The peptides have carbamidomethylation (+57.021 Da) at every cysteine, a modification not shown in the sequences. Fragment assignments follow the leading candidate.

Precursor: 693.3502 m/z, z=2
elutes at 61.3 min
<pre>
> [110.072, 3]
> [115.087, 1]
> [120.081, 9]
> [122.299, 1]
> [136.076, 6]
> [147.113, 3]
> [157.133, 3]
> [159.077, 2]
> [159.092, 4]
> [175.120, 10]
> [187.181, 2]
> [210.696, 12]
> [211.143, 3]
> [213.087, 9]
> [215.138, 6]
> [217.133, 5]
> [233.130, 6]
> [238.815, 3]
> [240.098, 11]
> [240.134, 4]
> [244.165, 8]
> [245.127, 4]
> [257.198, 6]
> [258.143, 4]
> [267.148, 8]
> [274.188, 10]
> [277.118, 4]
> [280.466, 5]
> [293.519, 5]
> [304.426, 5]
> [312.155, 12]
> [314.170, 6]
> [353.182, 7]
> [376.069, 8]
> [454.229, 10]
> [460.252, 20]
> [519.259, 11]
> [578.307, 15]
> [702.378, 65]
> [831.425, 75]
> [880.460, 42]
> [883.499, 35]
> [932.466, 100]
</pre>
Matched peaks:
- 175.12: y1 +R
- 460.25: y4 +GLD
- 702.38: y6 +LE
- 831.43: y7 +E
- 932.47: y8 +T
- 240.10: b2 +(pyro)-QQ
- 353.18: b3 +L
- 454.23: b4 +T
- 215.14: int LT
Rank 1: (pyro)-QQLTTELEGLDR (99%)
Monoisotopic mass: 1384.6834 Da | Mass error: +1.7 ppm | Explained intensity: 53% | Cleavages seen: 7 of 11 | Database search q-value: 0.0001 | Protein match: Plastid lipid-associated protein/fibrillin conserved domain-containing protein (CHLRE_03g188700v5, A0A2K3DY88) | Location: 58-69 | Observed mass: 1384.686 Da

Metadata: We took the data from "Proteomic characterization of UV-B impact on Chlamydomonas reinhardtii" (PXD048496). The sample under study is from Chlamydomonas reinhardtii. Conditions of this sample: material: cells, membrane-enriched pellet; treatment: UV-B; time: 16 h; medium: High Salt Medium. The proteins underwent trypsin digestion. MS/MS acquired on Q Exactive HF.